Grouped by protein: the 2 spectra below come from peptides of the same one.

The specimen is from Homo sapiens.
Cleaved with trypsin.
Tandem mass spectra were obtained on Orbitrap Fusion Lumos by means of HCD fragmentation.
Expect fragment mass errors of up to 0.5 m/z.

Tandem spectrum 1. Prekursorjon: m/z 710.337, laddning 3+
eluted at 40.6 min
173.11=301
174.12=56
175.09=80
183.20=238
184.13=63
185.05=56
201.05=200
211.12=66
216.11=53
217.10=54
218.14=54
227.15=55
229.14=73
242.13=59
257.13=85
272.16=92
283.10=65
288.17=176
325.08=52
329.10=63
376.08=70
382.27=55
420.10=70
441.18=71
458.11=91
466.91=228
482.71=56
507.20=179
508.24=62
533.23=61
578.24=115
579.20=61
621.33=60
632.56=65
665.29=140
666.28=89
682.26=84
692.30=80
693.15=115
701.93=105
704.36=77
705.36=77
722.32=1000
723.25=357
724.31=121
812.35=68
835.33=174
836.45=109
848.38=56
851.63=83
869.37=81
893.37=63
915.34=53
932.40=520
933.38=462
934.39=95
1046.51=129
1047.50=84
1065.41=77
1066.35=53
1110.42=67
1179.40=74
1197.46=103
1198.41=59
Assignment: SLAGQYSCTATNPIGSASSSAR
Assignment confidence: 99%
Peak labels: a(2)+ at 173.11, y(1)+ at 175.09, b(2)+ at 201.05, b(3)+ at 272.16, b(4)+ at 329.10, y(4)+ at 420.10, y(10)++ at 466.91, y(5)+ at 507.20, y(5)+ isotope at 508.24, b(11)-H2O++ at 533.23, y(6)+ at 578.24, y(7)+ at 665.29, y(8)+ at 722.32, y(8)+ isotope at 723.25, y(9)+ at 835.33, y(9)+ isotope at 836.45, b(9)-H2O+ at 893.37, y(10)+ at 932.40, y(11)+ at 1046.51, y(11)+ isotope at 1047.50, b(11)-H2O+ at 1065.41, b(11)-H2O+ isotope at 1066.35, b(12)+ at 1197.46, b(12)+ isotope at 1198.41

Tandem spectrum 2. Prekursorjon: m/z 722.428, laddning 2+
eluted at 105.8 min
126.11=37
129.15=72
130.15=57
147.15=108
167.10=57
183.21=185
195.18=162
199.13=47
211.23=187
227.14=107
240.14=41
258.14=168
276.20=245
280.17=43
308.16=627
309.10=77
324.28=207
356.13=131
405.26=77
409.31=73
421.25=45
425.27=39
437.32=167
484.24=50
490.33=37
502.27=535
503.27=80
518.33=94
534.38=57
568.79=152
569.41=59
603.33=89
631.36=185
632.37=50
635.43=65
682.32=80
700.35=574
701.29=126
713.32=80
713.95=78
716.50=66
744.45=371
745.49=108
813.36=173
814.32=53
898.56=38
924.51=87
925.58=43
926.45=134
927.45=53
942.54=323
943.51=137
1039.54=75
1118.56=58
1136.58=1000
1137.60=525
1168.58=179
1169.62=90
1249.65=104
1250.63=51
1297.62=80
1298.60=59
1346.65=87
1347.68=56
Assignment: PPIPLLLPTPEEK
Assignment confidence: 99%
Peak labels: y(1)-H2O+ at 129.15, y(1)+ at 147.15, a(2)+ at 167.10, b(2)+ at 195.18, y(2)-H2O+ at 258.14, y(2)+ at 276.20, a(3)+ at 280.17, b(3)+ at 308.16, y(4)-H2O+ at 484.24, a(5)+ at 490.33, y(4)+ at 502.27, y(4)+ isotope at 503.27, b(5)+ at 518.33, y(10)++ at 568.79, y(5)+ at 603.33, b(6)+ at 631.36, b(6)+ isotope at 632.37, y(6)-H2O+ at 682.32, y(6)+ at 700.35, y(6)+ isotope at 701.29, p-H2O++ at 713.32, a(7)+ at 716.50, b(7)+ at 744.45, b(7)+ isotope at 745.49, y(7)+ at 813.36, y(7)+ isotope at 814.32, b(9)-H2O+ at 924.51, b(9)-H2O+ isotope at 925.58, y(8)+ at 926.45, y(8)+ isotope at 927.45, b(9)+ at 942.54, b(9)+ isotope at 943.51, y(10)-H2O+ at 1118.56, y(10)+ at 1136.58, y(10)+ isotope at 1137.60, b(11)+ at 1168.58, b(11)+ isotope at 1169.62, y(11)+ at 1249.65, y(11)+ isotope at 1250.63, b(12)+ at 1297.62, b(12)+ isotope at 1298.60, y(12)+ at 1346.65, y(12)+ isotope at 1347.68

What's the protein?
Titin (TTN, Q8WZ42).